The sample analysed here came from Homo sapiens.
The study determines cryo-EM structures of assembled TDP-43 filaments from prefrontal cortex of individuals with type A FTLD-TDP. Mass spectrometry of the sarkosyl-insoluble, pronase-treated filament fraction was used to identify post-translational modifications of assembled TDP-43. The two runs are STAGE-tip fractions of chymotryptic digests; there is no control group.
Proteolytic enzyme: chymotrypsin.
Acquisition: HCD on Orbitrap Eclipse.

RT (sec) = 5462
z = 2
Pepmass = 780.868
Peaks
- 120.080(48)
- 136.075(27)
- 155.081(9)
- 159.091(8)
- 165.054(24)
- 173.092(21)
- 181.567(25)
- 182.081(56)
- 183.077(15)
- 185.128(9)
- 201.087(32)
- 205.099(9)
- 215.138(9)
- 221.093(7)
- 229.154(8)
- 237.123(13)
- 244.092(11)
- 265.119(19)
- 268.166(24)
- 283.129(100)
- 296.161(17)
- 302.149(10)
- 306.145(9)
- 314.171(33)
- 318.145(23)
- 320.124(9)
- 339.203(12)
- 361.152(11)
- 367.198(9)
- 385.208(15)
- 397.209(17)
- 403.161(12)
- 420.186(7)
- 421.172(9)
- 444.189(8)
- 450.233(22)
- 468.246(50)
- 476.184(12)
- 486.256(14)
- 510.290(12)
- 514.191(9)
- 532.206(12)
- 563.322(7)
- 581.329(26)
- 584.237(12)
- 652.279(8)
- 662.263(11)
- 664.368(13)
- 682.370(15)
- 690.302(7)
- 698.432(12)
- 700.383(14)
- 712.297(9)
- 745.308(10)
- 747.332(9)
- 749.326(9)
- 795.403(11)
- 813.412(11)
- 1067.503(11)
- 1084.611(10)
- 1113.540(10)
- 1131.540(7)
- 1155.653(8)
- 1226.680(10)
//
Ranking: {"EALATITMQDGFTY": "99%"}
Modified residues: none
Theoretical neutral mass: 1559.7178 Da
Bond coverage: 8 of 13
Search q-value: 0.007
Order not shown by the fragments: E1-A2, I6-T7, M8-G11
Peak assignments: 120.08 imm F, 136.08 imm Y, 173.09 a2, 182.08 y1, 183.08 b2-H2O, 185.13 int AL, 201.09 b2, 205.10 int GF, 215.14 int TI, 244.09 int QD, 265.12 y2-H2O, 283.13 y2, 296.16 b3-H2O, 306.15 int GFT, 314.17 b3, 320.12 int DGF, 361.15 int TMQ, 367.20 b4-H2O, 385.21 b4, 421.17 int DGFT, 468.25 b5-H2O, 476.18 int TMQD, 486.26 b5, 581.33 b6-H2O, 584.24 y5-H2O, 700.38 b7, 712.30 y6-H2O, 813.41 b8-H2O, 1131.54 b11